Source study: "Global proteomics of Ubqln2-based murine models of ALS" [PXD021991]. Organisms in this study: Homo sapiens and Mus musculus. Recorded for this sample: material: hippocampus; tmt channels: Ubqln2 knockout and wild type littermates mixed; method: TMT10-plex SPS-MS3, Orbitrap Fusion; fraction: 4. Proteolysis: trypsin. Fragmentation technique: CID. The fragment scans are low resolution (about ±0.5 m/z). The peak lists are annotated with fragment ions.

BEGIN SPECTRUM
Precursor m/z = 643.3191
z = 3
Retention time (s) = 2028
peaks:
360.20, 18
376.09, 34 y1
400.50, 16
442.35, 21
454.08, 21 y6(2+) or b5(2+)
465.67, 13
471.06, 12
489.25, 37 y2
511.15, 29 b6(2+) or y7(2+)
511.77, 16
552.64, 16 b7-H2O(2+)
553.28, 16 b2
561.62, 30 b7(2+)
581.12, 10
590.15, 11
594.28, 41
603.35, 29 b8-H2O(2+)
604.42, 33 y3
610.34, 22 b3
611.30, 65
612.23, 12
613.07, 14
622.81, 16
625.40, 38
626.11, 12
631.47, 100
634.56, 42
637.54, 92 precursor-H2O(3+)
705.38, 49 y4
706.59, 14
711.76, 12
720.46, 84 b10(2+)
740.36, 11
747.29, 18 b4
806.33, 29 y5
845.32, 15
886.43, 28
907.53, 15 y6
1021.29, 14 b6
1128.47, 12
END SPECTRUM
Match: [TMT6plex]-YC[Carbamidomethyl]GHC[Carbamidomethyl]NTTTDIK[TMT6plex] 0.99
Formula: C75[13C]8H132N20[15N]2O26S2
Measured neutral mass: 1926.935 Da
Order taken from the database: Y1-C2, C5-N6